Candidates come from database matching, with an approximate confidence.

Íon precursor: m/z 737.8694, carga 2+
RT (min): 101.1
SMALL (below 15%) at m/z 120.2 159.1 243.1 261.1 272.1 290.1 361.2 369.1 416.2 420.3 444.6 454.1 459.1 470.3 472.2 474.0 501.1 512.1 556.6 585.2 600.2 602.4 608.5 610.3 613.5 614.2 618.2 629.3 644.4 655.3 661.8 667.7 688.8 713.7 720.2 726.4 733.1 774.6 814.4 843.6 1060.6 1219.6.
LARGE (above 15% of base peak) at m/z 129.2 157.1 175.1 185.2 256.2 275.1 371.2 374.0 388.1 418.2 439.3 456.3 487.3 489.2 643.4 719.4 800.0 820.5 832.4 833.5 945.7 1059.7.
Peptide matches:
* [Carbamyl]-LVC[Carbamidomethyl]NLITEAGADR - 90%
Monoisotopic mass: 1473.7246 Da
Precursor mass error: -0.2 ppm
From protein: Ribose-phosphate pyrophosphokinase (prs, A0A1S1P580)
Position in protein: 112-124
Organism: Methylorubrum extorquens
Observed mass: 1473.724 Da
Peak annotations: y7+ (719.4) | y8+ (832.4) | b5+ (643.4) | b1+ (157.1) | y5+ (489.2) | y9+ (945.7) | y4+ (418.2) | y10+ (1059.7) | a1+ (129.2) | b2+ (256.2) | y8+ isotope (833.5) | y1+ (175.1) | y6+ (618.2) | y11+ (1219.6) | y11++ (610.3) | b3+ (416.2) | y8-H2O+ (814.4) | y7+ isotope (720.2) | b5+ isotope (644.4) | y10+ isotope (1060.6) | y2+ (290.1) | y5-NH3+ (472.2) | y3+ (361.2)

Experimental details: Source species: Methylorubrum extorquens PA1. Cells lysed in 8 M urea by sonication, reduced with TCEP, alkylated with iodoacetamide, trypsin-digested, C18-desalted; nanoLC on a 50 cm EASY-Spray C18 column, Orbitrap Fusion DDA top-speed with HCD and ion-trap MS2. Sample conditions: strain: PA1; material: bacterial cells. The protein sample was treated with trypsin for digestion. The measurements used Orbitrap Fusion as the mass spectrometer and HCD for fragmentation. Low-resolution MS/MS; allow 0.5 m/z on fragment masses.